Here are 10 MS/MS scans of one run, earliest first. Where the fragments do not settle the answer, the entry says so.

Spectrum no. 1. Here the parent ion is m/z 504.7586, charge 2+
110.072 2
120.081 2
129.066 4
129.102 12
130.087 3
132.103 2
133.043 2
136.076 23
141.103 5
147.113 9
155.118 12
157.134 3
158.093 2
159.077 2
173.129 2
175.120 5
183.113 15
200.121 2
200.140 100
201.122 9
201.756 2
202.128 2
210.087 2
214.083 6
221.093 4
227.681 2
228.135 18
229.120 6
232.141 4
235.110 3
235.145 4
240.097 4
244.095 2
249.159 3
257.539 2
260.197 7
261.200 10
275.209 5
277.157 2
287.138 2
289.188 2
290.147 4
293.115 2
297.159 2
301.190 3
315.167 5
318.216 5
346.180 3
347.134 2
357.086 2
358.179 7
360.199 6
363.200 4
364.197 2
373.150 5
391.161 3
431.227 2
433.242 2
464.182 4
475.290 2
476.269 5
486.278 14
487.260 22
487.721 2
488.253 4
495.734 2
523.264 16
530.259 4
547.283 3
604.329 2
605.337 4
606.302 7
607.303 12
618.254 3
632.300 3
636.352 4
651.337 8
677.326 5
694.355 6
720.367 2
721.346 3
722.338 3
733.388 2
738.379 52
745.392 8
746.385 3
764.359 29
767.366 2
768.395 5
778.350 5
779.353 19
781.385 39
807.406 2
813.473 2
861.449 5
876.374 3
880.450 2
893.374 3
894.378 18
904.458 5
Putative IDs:
* NISFNDK[Carbamyl]K: fairly confident
Interpreted peaks: 120.081 = Imm-F | 129.102 = y1-H2O | 130.087 = y1-NH3 | 147.113 = y1 | 200.140 = a2 | 228.135 = b2 | 297.159 = b3-H2O | 301.190 = y2-NH3 | 315.167 = b3 | 318.216 = y2 | 433.242 = y3 | 464.182 = internal SFND | 530.259 = y4-NH3 | 547.283 = y4 | 677.326 = y5-NH3 | 694.355 = y5 | 764.359 = y6-NH3 | 781.385 = y6

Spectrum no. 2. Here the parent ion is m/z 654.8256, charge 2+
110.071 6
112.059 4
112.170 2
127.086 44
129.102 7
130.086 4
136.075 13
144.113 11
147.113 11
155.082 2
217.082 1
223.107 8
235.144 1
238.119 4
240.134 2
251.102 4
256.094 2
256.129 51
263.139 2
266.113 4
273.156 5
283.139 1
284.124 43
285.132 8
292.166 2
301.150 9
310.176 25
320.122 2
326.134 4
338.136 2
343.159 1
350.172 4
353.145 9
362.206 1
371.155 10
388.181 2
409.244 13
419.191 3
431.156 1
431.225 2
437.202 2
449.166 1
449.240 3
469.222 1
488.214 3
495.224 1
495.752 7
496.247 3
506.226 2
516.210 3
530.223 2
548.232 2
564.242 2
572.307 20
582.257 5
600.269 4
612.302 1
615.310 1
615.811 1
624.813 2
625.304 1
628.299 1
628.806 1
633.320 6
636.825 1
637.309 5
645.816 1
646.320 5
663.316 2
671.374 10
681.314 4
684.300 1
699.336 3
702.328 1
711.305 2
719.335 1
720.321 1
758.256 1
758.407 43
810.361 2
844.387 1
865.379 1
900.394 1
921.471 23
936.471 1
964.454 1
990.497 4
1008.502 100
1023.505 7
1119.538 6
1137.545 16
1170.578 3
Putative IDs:
* K[Carbamyl]ESYSVYVYK: fairly confident
Interpreted peaks: 129.102 = y1-H2O | 130.086 = y1-NH3 | 136.075 = Imm-Y | 144.113 = a1 | 147.113 = y1 | 217.082 = internal ES | 223.107 = internal SY-CO | 235.144 = internal VY-CO | 251.102 = internal SY | 263.139 = internal VY | 273.156 = a2 | 283.139 = b2-H2O | 284.124 = b2-NH3 | 292.166 = y2-H2O | 301.150 = b2 | 310.176 = y2 | 320.122 = internal SYS-H2O | 338.136 = internal SYS | 350.172 = internal YSV | 362.206 = internal VYV | 371.155 = b3-NH3 | 388.181 = b3 | 409.244 = y3 | 437.202 = internal SYSV | 449.240 = internal SVYV | 495.752 = y8-H2O(2+) | 572.307 = y4 | 645.816 = p-H2O(2+) | 671.374 = y5 | 719.335 = b6-H2O | 720.321 = b6-NH3 | 758.407 = y6 | 921.471 = y7 | 990.497 = y8-H2O | 1008.502 = y8 | 1119.538 = y9-H2O | 1137.545 = y9

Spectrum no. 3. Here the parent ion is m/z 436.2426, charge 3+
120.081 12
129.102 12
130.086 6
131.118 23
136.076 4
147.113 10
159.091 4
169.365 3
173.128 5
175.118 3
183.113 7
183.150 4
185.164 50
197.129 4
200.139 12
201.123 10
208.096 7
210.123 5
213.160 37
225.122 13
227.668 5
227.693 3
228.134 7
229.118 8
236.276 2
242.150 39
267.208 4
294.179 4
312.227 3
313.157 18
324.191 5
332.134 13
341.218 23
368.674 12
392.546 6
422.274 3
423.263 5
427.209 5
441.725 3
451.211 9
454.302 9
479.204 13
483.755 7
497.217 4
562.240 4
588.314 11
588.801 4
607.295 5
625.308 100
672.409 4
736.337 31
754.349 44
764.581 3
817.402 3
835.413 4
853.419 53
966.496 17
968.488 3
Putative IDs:
* IQVLVEPD[Dehydrated]HFK: fairly confident
Interpreted peaks: 120.081 = Imm-F | 129.102 = y1-H2O | 130.086 = y1-NH3 | 147.113 = y1 | 185.164 = internal VL-CO | 200.139 = internal QV-CO | 201.123 = internal VE-CO | 213.160 = internal VL | 225.122 = b2-NH3 | 228.134 = internal QV | 229.118 = internal VE | 242.150 = b2 | 294.179 = y2 | 312.227 = internal VLV | 313.157 = y5(2+) | 324.191 = b3-NH3 | 332.134 = internal PD[Dehydrated]H | 341.218 = b3 | 368.674 = y6-H2O(2+) | 427.209 = y7(2+) | 454.302 = b4 | 479.204 = internal PD[Dehydrated]HF | 483.755 = y8(2+) | 588.314 = y10-H2O(2+) | 588.801 = y10-NH3(2+) | 607.295 = y5-H2O | 625.308 = y5 | 736.337 = y6-H2O | 754.349 = y6 | 835.413 = y7-H2O | 853.419 = y7 | 966.496 = y8

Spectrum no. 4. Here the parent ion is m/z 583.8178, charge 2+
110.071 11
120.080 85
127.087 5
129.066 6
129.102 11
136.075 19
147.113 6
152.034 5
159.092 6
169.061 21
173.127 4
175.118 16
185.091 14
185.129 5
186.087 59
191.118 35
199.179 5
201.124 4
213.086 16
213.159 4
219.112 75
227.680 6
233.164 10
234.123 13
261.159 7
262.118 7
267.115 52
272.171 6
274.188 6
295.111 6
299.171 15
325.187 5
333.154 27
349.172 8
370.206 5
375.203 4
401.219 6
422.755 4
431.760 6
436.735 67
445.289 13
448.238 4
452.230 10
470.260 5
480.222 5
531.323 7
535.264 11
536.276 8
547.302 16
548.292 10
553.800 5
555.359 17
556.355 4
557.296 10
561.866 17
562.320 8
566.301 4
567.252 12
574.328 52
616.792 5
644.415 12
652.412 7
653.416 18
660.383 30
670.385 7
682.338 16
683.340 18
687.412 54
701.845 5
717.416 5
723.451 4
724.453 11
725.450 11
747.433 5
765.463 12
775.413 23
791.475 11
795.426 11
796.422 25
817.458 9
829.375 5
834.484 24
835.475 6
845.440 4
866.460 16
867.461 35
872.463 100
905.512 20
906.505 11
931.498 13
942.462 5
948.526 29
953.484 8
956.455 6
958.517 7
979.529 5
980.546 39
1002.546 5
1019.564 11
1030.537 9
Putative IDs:
* FANFIEK[Carbamyl]VR: fairly confident
Interpreted peaks: 120.080 = Imm-F | 175.118 = y1 | 191.118 = a2 | 219.112 = b2 | 274.188 = y2 | 333.154 = b3 | 375.203 = internal NFI | 445.289 = y3 | 452.230 = a4 | 480.222 = b4 | 557.296 = y4-NH3 | 574.328 = y4 | 670.385 = y5-NH3 | 687.412 = y5 | 817.458 = y6-NH3 | 834.484 = y6 | 931.498 = y7-NH3 | 948.526 = y7 | 1019.564 = y8

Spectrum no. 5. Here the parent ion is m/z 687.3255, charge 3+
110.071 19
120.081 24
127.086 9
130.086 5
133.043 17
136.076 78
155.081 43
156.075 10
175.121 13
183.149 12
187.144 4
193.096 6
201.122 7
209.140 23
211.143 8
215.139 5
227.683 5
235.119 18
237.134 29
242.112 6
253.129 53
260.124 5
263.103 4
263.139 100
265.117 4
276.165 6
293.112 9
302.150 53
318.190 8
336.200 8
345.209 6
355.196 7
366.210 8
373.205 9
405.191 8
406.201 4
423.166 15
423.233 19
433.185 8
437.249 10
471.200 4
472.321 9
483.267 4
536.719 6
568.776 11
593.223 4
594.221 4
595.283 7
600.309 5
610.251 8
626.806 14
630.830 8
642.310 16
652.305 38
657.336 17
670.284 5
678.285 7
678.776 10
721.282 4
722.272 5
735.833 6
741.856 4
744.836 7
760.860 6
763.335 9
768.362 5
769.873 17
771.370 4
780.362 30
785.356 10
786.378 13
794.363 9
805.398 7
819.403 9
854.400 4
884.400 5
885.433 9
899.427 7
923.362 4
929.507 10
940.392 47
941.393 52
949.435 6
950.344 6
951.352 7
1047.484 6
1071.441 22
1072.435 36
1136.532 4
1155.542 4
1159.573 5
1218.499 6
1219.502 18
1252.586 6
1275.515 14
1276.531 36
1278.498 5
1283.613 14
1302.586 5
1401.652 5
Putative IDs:
* HVVFTAETHNFPTGVC[Carbamidomethyl]PF: confident
Peptide ends: one end was not made by the enzyme
Interpreted peaks: 110.071 = Imm-H | 120.081 = Imm-F | 133.043 = Imm-C(cam) | 209.140 = a2 | 237.134 = b2 | 263.139 = y2 | 318.190 = b3-H2O | 336.200 = b3 | 355.196 = internal PTGV | 423.166 = y3 | 483.267 = b4 | 568.776 = b10(2+) | 642.310 = b11(2+) | 760.860 = b14-H2O(2+) | 769.873 = b14(2+) | 780.362 = y14-H2O(2+) | 819.403 = b15(2+) | 885.433 = b8 | 899.427 = b16(2+) | 1136.532 = b10 | 1283.613 = b11

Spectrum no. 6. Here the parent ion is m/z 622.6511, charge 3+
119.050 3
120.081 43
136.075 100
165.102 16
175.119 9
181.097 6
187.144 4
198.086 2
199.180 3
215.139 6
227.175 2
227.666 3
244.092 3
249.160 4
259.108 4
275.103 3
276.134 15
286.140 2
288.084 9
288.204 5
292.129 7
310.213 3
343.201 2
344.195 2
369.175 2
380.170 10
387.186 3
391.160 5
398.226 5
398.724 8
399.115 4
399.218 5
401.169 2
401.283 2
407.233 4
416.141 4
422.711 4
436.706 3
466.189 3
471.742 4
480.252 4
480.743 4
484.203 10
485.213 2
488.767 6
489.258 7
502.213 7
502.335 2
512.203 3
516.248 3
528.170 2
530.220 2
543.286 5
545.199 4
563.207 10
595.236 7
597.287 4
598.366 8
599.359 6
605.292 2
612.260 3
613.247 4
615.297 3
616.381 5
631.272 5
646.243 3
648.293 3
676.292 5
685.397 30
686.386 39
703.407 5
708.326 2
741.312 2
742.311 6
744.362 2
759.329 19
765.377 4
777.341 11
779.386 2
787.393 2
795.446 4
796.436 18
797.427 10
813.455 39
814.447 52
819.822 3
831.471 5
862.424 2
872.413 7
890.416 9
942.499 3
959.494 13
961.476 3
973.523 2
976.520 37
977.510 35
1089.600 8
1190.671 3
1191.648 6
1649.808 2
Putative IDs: unidentified

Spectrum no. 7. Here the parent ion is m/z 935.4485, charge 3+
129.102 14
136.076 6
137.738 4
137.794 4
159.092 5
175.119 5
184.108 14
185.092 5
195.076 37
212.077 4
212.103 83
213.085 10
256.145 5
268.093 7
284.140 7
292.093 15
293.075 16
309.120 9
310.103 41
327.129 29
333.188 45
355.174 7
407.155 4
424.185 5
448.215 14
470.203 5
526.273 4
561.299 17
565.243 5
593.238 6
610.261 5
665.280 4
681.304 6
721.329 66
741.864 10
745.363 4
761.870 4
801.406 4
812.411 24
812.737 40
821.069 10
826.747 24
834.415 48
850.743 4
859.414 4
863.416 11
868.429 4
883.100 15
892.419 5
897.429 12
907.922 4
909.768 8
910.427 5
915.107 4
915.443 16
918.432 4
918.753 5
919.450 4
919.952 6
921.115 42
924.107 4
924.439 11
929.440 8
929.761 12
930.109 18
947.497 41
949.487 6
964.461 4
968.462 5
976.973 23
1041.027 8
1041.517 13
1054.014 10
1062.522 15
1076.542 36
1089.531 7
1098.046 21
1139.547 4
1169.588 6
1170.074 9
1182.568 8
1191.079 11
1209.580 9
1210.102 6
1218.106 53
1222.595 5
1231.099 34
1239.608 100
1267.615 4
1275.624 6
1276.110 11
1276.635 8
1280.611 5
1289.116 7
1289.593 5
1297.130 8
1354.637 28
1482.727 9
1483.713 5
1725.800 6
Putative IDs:
* NPDPWAK[Carbamyl]NLNEKDYELLC[Carbamidomethyl]LDGTR: fairly confident
Interpreted peaks: 136.076 = Imm-Y | 159.092 = Imm-W | 175.119 = y1 | 184.108 = a2 | 195.076 = b2-NH3 | 212.103 = b2 | 256.145 = internal PW-CO | 284.140 = internal PW | 309.120 = b3-H2O | 310.103 = b3-NH3 | 327.129 = b3 | 333.188 = y3 | 355.174 = internal PWA | 407.155 = b4-NH3 | 424.185 = b4 | 448.215 = y4 | 470.203 = internal DPWA | 561.299 = y5 | 593.238 = b5-NH3 | 610.261 = b5 | 681.304 = b6 | 721.329 = y6 | 741.864 = y12(2+) | 826.747 = y20(3+) | 834.415 = y7 | 863.416 = y14(2+) | 897.429 = y22(3+) | 919.952 = y15(2+) | 947.497 = y8 | 968.462 = y16-NH3(2+) | 976.973 = y16(2+) | 1054.014 = y17-NH3(2+) | 1062.522 = y17(2+) | 1076.542 = y9 | 1089.531 = y18-NH3(2+) | 1098.046 = y18(2+) | 1170.074 = b19-H2O(2+) | 1182.568 = y19-NH3(2+) | 1191.079 = y19(2+) | 1231.099 = y20-NH3(2+) | 1239.608 = y10 | 1297.130 = y21(2+) | 1354.637 = y11 | 1482.727 = y12 | 1725.800 = y14

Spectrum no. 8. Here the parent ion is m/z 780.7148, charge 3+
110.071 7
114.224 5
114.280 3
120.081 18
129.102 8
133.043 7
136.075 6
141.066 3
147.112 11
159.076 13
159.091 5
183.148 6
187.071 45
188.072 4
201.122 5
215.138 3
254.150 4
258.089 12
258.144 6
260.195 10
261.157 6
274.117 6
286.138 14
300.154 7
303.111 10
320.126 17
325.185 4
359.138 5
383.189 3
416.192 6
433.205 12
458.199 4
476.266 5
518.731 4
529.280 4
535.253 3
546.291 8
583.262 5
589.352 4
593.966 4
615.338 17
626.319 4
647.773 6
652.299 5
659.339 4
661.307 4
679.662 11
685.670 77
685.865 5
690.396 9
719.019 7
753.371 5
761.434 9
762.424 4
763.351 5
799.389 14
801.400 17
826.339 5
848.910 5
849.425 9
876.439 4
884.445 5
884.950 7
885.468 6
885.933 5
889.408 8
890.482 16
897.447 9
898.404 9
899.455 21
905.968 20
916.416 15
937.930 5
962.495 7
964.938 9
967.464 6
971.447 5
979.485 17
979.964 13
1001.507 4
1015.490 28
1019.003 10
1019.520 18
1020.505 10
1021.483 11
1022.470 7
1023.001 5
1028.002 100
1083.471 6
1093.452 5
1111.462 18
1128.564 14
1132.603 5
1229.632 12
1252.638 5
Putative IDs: unidentified

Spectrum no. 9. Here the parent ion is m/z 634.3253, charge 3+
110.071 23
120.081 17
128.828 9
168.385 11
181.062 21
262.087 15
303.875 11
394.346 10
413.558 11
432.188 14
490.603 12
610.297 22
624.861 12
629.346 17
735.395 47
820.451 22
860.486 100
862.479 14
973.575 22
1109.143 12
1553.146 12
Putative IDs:
* NM[Oxidation]GLPDFHIPENLFLK: fairly confident
Peptide ends: one end was not made by the enzyme
Interpreted peaks: 110.071 = Imm-H | 120.081 = Imm-F | 262.087 = b2 | 432.188 = b4 | 610.297 = internal PDFHI | 629.346 = y10(2+) | 735.395 = y12(2+) | 820.451 = y14(2+) | 860.486 = y7 | 973.575 = y8

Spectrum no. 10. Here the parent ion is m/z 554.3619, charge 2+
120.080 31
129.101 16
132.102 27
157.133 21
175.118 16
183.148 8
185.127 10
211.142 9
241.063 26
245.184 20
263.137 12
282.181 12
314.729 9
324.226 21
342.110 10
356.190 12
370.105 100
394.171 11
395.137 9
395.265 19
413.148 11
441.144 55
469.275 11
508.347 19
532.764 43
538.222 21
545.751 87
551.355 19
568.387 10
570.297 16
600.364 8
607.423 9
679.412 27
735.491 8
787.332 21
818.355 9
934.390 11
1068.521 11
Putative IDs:
* ALPLIVGAQLI: confident
Peptide ends: one end was not made by the enzyme
Interpreted peaks: 132.102 = y1 | 157.133 = a2 | 185.127 = b2 | 245.184 = y2 | 282.181 = b3 | 395.265 = b4 | 508.347 = b5 | 600.364 = y6 | 607.423 = b6 | 735.491 = b8

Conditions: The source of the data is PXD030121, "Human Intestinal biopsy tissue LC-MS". This sample is of Homo sapiens origin. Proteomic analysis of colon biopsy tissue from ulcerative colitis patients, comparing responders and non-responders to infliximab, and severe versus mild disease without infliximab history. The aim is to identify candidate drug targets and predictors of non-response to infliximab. Recorded for this sample: material: colon biopsy tissue; clinical group: severe ulcerative colitis; treatment: none (no infliximab history). Protease used: trypsin. Fragmentation by HCD; spectra measured on Orbitrap Exploris 480.